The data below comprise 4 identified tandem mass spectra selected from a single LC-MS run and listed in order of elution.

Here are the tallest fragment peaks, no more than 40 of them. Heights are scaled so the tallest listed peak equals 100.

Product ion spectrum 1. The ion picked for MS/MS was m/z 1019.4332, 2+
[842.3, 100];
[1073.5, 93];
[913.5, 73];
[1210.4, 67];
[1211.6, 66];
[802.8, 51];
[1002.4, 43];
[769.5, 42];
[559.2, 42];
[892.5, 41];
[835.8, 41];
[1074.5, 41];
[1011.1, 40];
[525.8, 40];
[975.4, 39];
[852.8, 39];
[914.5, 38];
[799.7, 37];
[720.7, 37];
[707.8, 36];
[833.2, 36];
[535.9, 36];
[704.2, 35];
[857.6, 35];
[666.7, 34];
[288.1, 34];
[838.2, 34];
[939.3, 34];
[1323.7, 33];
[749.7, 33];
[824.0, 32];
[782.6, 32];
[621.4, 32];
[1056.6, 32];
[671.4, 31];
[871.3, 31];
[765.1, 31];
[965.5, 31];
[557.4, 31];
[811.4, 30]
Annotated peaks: 842.3: y(11), 1073.5: y(13), 913.5: y(12), 1210.4: y(14), 1074.5: y(13) 13C, 914.5: y(12) 13C, 1323.7: y(15), 671.4: y(9), 965.5: b(13), 557.4: y(7), 811.4: b(12)-NH3
Call: NGGGGGGGGSGLHC[Carbamidomethyl]AGNGGGGGGGPR (prob. 90%)
Chemical formula: C76H120N34O31S
Calculated monoisotopic mass: 2036.8579 Da
Share of listed intensity explained: 34%
Backbone bonds with an ion: 7 of 25
Species: Homo sapiens
Residues whose order the peaks leave open: N1-G11, G16-N17, G20-R26

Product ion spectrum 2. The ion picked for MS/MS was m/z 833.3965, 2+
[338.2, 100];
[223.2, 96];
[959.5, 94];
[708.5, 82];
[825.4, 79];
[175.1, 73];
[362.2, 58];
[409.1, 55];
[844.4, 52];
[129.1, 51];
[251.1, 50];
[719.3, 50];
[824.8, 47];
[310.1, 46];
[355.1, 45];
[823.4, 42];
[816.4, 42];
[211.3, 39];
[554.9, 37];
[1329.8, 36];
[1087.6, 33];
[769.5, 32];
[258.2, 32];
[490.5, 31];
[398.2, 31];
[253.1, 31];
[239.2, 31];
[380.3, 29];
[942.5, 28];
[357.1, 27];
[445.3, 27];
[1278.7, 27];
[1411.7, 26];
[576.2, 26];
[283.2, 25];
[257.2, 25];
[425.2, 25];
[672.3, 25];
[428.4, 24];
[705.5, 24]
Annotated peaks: 223.2: a(2), 708.5: y(12)(2+), 362.2: b(3)-H2O, 129.1: y(1)-H2O, 251.1: b(2), 824.8: precursor-H2O(2+), 554.9: b(9)(2+), 380.3: b(3), 445.3: y(4), 1278.7: b(11), 257.2: y(2)-H2O, 428.4: y(4)-NH3
Call: HIEHMESDELGLQK (prob. 90%)
Chemical formula: C70H112N20O25S
Calculated monoisotopic mass: 1664.7828 Da
Share of listed intensity explained: 32%
Backbone bonds with an ion: 5 of 13
Species: Homo sapiens
Residues whose order the peaks leave open: H1-I2, H4-E9, L12-K14

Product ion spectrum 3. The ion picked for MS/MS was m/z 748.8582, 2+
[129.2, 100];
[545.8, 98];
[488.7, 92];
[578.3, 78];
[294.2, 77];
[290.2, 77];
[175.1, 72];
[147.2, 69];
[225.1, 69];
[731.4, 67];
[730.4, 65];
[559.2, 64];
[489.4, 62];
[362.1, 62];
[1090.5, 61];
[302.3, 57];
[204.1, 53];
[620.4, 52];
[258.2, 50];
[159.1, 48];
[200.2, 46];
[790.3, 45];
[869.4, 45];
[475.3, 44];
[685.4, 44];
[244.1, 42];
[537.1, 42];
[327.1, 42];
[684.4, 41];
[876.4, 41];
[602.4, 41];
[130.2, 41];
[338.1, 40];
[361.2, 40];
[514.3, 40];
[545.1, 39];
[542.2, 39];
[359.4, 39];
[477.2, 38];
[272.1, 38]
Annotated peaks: 294.2: y(2), 147.2: y(1), 225.1: b(2), 1090.5: b(9), 475.3: b(4), 338.1: b(3)
Call: HSLHEEENNIFK (prob. 99%)
Chemical formula: C65H97N19O22
Calculated monoisotopic mass: 1495.7056 Da
Share of listed intensity explained: 16%
Backbone bonds with an ion: 6 of 11
Species: Homo sapiens
Residues whose order the peaks leave open: H1-S2, E5-N9

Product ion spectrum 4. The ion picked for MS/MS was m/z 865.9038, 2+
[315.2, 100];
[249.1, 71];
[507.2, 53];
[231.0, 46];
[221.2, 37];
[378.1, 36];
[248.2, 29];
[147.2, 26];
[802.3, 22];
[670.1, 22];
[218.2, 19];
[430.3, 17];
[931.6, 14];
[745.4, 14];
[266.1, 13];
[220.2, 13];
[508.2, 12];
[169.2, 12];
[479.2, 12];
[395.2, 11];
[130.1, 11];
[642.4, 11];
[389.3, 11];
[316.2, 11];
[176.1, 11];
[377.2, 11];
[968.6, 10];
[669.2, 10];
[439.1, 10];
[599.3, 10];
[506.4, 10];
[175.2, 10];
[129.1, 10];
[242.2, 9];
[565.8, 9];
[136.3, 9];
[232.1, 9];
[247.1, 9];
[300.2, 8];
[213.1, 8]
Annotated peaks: 315.2: y(3), 249.1: b(2)-NH3, 507.2: b(4)-NH3, 378.1: b(3)-NH3, 248.2: b(2)-H2O, 147.2: y(1), 218.2: y(2), 430.3: y(4), 931.6: y(9), 745.4: y(7), 266.1: b(2), 508.2: b(4)-NH3 13C, 395.2: b(3), 130.1: y(1)-NH3, 377.2: b(3)-H2O, 669.2: y(12)(2+) or b(5)-H2O, 129.1: y(1)-H2O
Call: QHEEYIADMALDPAK (prob. 99%)
Chemical formula: C75H115N19O26S
Calculated monoisotopic mass: 1729.7981 Da
Share of listed intensity explained: 59%
Backbone bonds with an ion: 8 of 14
Species: Homo sapiens
Residues whose order the peaks leave open: Q1-H2, E4-I6, A7-D8, M9-L11

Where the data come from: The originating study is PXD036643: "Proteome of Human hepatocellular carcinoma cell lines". The sample was obtained from Homo sapiens. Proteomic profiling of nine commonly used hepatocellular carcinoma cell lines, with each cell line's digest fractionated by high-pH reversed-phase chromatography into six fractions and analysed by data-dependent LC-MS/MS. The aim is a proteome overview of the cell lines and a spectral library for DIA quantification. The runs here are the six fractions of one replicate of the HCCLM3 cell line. Experimental condition: run type: fraction series; strain: HCCLM3; material: cultured cells; health: hepatocellular carcinoma; medium: DMEM with 10% fetal bovine serum; extract: whole-cell lysate tryptic peptides, high-pH reversed-phase fractionated; fraction: 2. Protease used: trypsin. Setup: Q Exactive HF, HCD. Fragment masses are of low resolution, good to about 0.5 m/z.